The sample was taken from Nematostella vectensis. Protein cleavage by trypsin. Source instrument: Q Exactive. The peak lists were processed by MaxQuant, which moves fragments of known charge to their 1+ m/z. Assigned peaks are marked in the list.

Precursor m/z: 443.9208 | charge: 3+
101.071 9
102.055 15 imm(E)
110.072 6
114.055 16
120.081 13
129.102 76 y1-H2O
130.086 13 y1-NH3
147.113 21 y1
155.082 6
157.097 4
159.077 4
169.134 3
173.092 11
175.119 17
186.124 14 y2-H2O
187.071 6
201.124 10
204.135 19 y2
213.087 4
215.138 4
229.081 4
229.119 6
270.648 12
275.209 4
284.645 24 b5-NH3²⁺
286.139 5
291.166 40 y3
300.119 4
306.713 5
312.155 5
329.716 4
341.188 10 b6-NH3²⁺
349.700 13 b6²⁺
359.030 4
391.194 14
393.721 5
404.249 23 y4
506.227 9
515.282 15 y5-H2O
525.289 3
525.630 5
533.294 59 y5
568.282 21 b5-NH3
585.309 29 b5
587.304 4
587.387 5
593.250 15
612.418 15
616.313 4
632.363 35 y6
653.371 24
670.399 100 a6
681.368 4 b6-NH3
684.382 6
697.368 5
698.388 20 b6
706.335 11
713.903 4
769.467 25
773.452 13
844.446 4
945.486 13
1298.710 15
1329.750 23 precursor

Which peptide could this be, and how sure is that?
- KRDANIVELSGK	almost certain, 99%